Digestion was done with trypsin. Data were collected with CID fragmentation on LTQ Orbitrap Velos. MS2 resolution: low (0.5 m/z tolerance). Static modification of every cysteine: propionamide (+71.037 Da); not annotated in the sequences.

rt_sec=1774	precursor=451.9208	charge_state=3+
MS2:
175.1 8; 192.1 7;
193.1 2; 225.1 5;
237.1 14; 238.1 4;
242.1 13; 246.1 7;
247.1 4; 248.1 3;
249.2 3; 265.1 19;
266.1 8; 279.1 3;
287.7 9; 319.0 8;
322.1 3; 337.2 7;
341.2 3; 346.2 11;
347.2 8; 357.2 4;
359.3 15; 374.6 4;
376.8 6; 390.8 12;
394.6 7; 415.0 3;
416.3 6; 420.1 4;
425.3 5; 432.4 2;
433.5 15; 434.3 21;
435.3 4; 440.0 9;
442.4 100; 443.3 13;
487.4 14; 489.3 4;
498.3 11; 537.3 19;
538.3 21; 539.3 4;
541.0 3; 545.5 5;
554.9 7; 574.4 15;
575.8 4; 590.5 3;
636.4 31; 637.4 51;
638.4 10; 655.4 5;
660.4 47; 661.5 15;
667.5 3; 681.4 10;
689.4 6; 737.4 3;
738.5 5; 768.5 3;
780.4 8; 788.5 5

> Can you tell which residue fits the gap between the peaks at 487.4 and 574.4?
gap=87.0; residue=serine (S); residue mass=87.0

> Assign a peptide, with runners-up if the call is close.
LTHSLEVSQIAR - near certain

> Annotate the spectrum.
175.1 = y1, 246.1 = y2, 287.7 = y5 2+, 359.3 = y3, 390.8 = b7 2+, 434.3 = b8 2+, 487.4 = y4, 498.3 = b9 2+, 554.9 = b10 2+, 574.4 = y5, 590.5 = b11 2+, 681.4 = b6, 780.4 = b7

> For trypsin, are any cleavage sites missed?
None present.